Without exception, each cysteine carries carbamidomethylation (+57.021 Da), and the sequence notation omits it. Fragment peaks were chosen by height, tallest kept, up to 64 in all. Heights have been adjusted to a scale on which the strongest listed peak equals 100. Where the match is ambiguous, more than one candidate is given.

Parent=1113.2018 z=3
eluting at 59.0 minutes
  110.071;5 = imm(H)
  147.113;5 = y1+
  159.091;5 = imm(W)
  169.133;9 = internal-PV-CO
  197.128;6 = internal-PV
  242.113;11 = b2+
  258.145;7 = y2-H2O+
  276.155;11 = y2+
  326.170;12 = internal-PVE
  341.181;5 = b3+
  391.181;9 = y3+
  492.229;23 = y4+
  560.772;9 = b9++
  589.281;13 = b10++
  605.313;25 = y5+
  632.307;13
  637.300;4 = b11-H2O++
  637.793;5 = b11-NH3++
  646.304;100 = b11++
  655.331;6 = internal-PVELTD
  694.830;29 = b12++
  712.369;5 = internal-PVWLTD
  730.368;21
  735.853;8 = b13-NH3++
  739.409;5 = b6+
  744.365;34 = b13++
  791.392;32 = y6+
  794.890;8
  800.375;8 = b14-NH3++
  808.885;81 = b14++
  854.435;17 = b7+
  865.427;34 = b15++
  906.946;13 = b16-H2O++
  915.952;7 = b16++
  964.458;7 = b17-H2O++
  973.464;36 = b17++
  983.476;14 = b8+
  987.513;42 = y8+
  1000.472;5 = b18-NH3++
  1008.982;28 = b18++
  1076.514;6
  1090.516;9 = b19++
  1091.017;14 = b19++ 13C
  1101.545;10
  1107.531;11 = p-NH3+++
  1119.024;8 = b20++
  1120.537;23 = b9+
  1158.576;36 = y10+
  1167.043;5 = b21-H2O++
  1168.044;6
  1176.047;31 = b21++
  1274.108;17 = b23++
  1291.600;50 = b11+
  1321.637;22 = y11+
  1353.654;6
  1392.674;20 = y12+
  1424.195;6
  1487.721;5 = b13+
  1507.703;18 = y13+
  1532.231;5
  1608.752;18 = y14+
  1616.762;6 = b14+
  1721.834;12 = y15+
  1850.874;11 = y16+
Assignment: (ac)-AQVELRDEHGNPVELTDAYGNPVWLTDEK [99%]
Mods: acetylation on the N-terminus
Elemental formula: C146H221N39O51
Share of listed intensity explained: 92%
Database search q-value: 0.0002
Measured neutral mass: 3336.584 Da
Residues whose order the peaks leave open: A1-Q2, E4-R6, P22-V23

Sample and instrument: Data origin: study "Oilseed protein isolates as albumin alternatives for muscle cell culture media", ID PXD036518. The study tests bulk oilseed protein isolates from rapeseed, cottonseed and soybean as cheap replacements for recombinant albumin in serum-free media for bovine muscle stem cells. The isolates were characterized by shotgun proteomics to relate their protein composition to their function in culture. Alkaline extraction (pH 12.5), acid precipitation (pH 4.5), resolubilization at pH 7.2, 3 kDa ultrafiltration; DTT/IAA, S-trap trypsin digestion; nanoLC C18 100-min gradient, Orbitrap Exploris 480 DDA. Conditions of this sample: organism: Glycine max; material: soybean protein isolate; extract: alkaline extraction, acid precipitation, soluble at pH 7.2, ultrafiltration 3 kDa. Peptides were generated by digestion with trypsin. These are HCD spectra acquired on Orbitrap Exploris 480.